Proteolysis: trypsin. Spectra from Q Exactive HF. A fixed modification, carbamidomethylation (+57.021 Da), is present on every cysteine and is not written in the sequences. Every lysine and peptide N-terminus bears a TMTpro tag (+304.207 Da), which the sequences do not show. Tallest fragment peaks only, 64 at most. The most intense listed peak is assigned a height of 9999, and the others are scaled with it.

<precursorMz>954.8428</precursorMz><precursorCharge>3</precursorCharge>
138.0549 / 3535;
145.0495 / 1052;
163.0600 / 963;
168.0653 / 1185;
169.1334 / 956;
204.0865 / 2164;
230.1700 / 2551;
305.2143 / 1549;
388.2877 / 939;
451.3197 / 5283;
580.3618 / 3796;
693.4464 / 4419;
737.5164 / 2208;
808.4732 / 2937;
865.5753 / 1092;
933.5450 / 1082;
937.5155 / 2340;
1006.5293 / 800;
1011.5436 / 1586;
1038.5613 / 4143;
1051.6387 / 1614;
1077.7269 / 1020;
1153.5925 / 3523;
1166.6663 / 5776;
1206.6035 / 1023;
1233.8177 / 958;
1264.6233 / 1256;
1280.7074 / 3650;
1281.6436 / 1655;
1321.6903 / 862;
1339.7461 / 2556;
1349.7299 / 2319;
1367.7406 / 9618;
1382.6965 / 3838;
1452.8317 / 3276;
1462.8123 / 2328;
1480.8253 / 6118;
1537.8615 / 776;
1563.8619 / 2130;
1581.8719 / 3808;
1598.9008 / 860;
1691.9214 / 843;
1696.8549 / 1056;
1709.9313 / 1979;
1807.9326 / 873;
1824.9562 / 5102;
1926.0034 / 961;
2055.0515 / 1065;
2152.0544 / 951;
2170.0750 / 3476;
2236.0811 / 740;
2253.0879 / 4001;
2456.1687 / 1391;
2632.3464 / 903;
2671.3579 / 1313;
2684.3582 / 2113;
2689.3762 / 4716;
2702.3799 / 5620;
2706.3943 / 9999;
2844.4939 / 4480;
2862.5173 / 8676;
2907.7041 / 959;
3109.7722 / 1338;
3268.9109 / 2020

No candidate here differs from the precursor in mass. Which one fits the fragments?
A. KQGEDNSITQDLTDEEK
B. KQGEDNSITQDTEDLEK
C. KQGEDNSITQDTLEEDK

Candidate B: KQGEDNSITQDTEDLEK. Matched b and y ions: 18 for A, 24 for B and 19 for C.

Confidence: secure
Ion assignments: {"1367.7406": "b7", "2862.5173": "precursor", "1480.8253": "b8", "1166.6663": "b5", "451.3197": "y1", "1824.9562": "b11", "693.4464": "y3", "1038.5613": "y6", "1382.6965": "y9", "1581.8719": "b9", "580.3618": "y2", "1280.7074": "b6", "1153.5925": "y7", "2170.0750": "b14", "1452.8317": "a8", "808.4732": "y4", "1339.7461": "a7", "937.5155": "y5", "1462.8123": "b8-H2O", "1349.7299": "b7-H2O", "737.5164": "b1", "1563.8619": "b9-H2O", "1709.9313": "b10", "1281.6436": "y8", "1051.6387": "b4", "305.2143": "tag ion", "1264.6233": "y8-NH3", "865.5753": "b2", "2055.0515": "b13", "1696.8549": "y12", "1206.6035": "b16^2", "1926.0034": "b12", "2152.0544": "b14-H2O", "1807.9326": "b11-NH3", "1691.9214": "b10-H2O"}